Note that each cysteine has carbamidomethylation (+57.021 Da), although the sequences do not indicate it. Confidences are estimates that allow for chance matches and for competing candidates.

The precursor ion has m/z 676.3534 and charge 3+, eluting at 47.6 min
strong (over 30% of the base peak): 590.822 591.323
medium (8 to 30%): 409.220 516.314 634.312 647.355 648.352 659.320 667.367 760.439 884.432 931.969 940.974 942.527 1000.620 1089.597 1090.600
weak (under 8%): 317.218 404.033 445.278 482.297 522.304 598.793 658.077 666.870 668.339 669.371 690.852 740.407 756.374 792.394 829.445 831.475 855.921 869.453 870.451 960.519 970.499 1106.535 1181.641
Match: IDHSTSIEAIEAIMAQGLK
Certainty: almost certain, 99%
Mods: none; Precursor mass error: -1.0 ppm; Bond coverage: 9 of 18; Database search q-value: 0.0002; Residues the ladder does not order: I1-I10
Peak annotations: 317.22: y3, 445.28: y4, 516.31: y5, 598.79: b11²⁺, 634.31: b12²⁺, 647.36: y6, 690.85: b13²⁺, 756.37: b14²⁺, 760.44: y7, 831.48: y8, 855.92: b16²⁺, 884.43: b17²⁺, 931.97: b18-H2O²⁺, 940.97: b18²⁺, 960.52: y9

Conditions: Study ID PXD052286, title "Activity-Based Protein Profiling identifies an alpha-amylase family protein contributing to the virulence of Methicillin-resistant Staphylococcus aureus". The sample is from Staphylococcus aureus. Activity-based protein profiling was used to find active retaining glycosidases in methicillin-resistant Staphylococcus aureus as possible drug targets. Live USA300 JE2 cells were labelled with a cocktail of three biotinylated glycosidase probes or with DMSO vehicle, in three biological replicates, and the probe-bound proteins were enriched on streptavidin and identified by LC-MS/MS. Candidate enzymes were then tested by CRISPRi silencing for growth, biofilm formation and virulence. Recorded for this sample: strain: USA300 JE2; material: cells; medium: tryptic soy agar with 100 mM MgCl2; time: 24 h growth; extract: streptavidin enrichment of probe-labelled proteins. Protease used: trypsin. Fragmentation by CID; spectra measured on LTQ Orbitrap.